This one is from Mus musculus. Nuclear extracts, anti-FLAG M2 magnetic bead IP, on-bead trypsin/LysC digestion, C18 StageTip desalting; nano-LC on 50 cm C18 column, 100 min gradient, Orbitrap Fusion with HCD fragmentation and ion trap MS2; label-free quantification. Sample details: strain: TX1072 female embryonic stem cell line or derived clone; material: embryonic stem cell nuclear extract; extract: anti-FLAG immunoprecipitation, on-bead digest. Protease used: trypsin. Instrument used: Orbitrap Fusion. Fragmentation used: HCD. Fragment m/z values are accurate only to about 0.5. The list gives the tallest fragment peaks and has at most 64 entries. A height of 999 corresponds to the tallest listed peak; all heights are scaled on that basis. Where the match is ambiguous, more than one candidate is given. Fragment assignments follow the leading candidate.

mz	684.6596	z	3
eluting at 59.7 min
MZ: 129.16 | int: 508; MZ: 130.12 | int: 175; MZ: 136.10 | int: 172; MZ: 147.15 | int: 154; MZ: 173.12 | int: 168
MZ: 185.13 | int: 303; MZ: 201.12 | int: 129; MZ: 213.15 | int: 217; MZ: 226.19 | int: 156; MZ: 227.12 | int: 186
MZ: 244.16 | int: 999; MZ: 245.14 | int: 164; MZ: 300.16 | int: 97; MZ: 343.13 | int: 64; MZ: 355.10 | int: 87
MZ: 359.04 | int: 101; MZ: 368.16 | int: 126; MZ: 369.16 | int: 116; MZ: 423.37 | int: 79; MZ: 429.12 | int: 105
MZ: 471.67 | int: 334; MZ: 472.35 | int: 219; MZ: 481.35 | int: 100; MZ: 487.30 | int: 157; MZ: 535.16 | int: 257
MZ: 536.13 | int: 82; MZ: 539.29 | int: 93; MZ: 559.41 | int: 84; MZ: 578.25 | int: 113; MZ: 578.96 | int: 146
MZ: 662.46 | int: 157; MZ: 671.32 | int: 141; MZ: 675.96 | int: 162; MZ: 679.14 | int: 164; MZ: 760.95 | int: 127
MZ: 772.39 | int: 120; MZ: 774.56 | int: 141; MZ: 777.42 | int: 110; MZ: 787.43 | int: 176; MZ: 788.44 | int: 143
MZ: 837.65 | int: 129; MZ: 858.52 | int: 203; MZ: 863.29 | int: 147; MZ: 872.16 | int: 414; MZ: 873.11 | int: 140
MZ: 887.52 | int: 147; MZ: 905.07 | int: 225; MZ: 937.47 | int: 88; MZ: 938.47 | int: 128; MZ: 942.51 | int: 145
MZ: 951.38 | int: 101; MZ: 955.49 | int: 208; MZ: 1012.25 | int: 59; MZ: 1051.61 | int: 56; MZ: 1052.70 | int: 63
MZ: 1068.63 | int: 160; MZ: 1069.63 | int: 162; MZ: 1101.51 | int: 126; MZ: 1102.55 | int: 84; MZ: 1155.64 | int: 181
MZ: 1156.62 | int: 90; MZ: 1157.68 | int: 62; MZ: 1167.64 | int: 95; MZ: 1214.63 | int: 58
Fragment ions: 147.15 is y1+ +K, 244.16 is y2+ +P, 359.04 is y3+ +D, 487.30 is y4+ +K, 951.38 is y8+, 1101.51 is b9+, 1214.63 is b10+ +I, 905.07 is b15++, 129.16 is y1-H2O+, 226.19 is y2-H2O+, 227.12 is y2-NH3+, 774.56 is b13-H2O++, 136.10 is imm. Y, 1102.55 is b9+ isotope
Peptide candidates:
#1 KIGDEYFTFITDC[Dioxidation]KDPK | tentative
Measured neutral mass: 2050.957 Da